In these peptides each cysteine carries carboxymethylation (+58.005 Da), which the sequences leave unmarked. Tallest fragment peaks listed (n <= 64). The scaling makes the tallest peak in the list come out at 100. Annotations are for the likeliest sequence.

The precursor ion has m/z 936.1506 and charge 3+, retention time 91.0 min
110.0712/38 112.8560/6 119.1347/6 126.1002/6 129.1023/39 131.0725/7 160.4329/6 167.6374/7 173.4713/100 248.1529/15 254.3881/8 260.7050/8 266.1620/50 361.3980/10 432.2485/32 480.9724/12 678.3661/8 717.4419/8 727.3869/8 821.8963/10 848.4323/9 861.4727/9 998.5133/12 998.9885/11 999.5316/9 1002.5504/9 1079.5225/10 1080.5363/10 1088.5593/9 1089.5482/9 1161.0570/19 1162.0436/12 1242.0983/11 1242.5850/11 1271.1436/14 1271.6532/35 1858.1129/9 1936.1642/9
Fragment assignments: 110.0712 = H immonium, 129.1023 = y1-H2O, 248.1529 = b2-H2O, 266.1620 = b2, 432.2485 = y4, 727.3869 = y15++, 848.4323 = b16++, 861.4727 = y9, 998.5133 = y10, 1079.5225 = y21-NH3++, 1271.1436 = y25++, 1271.6532 = y25++ 13C
Ranking:
  HKPGIVQETTFDLGGDIHSGTALPTSK (prob. 60%)
Precursor neutral mass: 2805.430 Da

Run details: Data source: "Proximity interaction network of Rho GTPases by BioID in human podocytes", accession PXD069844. This sample is of Homo sapiens origin. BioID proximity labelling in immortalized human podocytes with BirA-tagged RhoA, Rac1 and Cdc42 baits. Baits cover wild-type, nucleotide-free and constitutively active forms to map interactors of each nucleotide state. Doxycycline-induced BirA-Rho GTPase, 50 uM biotin 16 h, RIPA lysis, streptavidin pulldown, gel stacking band, trypsin digestion, nanoLC 3 h gradient, Orbitrap Fusion HCD, Mascot search. Sample conditions: material: immortalized podocytes, streptavidin pulldown; treatment: BioID bait Cdc42; genotype: wild type. Proteolysis: trypsin. Mass spectrometer: Orbitrap Fusion.